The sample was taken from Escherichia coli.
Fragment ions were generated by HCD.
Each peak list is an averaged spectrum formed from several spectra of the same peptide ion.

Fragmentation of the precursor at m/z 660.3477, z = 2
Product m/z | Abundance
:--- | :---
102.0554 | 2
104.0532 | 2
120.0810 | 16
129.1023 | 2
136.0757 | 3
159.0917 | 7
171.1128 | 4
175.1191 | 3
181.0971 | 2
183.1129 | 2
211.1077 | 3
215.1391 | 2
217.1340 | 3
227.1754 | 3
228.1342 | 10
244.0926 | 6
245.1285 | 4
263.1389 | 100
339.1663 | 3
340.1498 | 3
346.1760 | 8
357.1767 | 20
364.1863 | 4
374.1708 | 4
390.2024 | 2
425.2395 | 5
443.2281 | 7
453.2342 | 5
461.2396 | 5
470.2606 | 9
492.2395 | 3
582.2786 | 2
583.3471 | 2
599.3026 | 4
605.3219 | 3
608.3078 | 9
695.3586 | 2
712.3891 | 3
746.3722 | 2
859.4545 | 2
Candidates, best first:
- LNELLEFPTPF	very high, 99%
Modifications: none
From protein: UPF0250 protein YbeD (ybeD, P0A8J4)
Location: 5-15
Species: Escherichia coli
Ions assigned:
immonium E	102.0554
immonium F	120.0810
b_2-NH3	211.1077
int(LL)	227.1754
b_2	228.1342
int(NE)	244.0926
y_2-H2O	245.1285
y_2	263.1389
b_3-H2O	339.1663
b_3-NH3	340.1498
y_3-H2O	346.1760
b_3	357.1767
y_3	364.1863
int(EFP)	374.1708
int(LEF)	390.2024
y_4-H2O	443.2281
b_4-NH3	453.2342
y_4	461.2396
b_4	470.2606
b_5	583.3471
y_5	608.3078
b_6-NH3	695.3586
b_6	712.3891
b_7	859.4545